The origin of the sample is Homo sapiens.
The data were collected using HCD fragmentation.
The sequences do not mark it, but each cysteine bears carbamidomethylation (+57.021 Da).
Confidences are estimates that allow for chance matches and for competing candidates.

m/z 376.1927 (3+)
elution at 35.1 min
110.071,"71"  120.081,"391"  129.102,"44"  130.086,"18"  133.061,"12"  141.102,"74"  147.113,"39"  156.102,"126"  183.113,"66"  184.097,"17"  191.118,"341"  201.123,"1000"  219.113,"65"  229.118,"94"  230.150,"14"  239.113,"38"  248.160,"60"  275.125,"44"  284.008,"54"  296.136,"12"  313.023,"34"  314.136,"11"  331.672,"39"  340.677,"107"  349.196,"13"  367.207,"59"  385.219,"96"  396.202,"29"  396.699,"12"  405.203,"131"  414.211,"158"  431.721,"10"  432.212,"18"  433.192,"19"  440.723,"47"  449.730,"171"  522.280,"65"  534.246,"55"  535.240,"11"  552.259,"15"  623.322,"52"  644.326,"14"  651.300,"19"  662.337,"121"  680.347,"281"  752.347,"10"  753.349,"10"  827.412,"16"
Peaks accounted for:
147.113  y1+
248.160  y2+
385.219  y3+
522.280  y4+
623.322  y5+
680.347  y6+
340.677  y6++
827.412  y7+
414.211  y7++
449.730  y8++
229.118  b2+
129.102  y1-H2O+
130.086  y1-NH3+
230.150  y2-H2O+
367.207  y3-H2O+
662.337  y6-H2O+
331.672  y6-H2O++
405.203  y7-H2O++
440.723  y8-H2O++
201.123  a2+
191.118  int. AF-CO
219.113  int. AF
239.113  int. TH
275.125  int. HH
296.136  int. GTH
433.192  int. GTHH
110.071  immonium H
120.081  immonium F
Call: DIAFGTHHTK, firm, 99%
Chemical formula: C50H75N15O15
Mass error: -0.4 ppm
Explained intensity: 85%
Protein's organism: Homo sapiens